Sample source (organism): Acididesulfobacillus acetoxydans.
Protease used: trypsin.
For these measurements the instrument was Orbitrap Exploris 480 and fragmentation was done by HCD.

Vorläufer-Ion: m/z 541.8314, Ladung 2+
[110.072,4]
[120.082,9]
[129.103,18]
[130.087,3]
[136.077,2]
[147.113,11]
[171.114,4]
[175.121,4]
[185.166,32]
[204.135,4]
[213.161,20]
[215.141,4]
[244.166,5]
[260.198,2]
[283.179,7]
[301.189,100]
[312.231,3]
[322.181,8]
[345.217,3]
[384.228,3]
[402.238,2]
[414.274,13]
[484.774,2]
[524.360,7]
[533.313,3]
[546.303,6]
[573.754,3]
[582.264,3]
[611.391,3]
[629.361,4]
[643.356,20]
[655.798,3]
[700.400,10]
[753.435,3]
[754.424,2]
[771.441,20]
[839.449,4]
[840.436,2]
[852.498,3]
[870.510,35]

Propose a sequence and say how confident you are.
VIVAANIGTPK (0.90)

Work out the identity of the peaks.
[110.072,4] [none]
[120.082,9] [none]
[129.103,18] [y1-H2O]
[130.087,3] [y1-NH3]
[136.077,2] [none]
[147.113,11] [y1]
[171.114,4] [int VA]
[175.121,4] [none]
[185.166,32] [a2]
[204.135,4] [none]
[213.161,20] [b2]
[215.141,4] [none]
[244.166,5] [y2]
[260.198,2] [none]
[283.179,7] [none]
[301.189,100] [none]
[312.231,3] [b3]
[322.181,8] [none]
[345.217,3] [y3]
[384.228,3] [y4-H2O]
[402.238,2] [y4]
[414.274,13] [none]
[484.774,2] [none]
[524.360,7] [none]
[533.313,3] [p-NH3++]
[546.303,6] [none]
[573.754,3] [none]
[582.264,3] [none]
[611.391,3] [none]
[629.361,4] [y6]
[643.356,20] [none]
[655.798,3] [none]
[700.400,10] [y7]
[753.435,3] [y8-H2O]
[754.424,2] [y8-NH3]
[771.441,20] [y8]
[839.449,4] [none]
[840.436,2] [none]
[852.498,3] [y9-H2O]
[870.510,35] [y9]

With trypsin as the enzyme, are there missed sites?
Zero missed sites.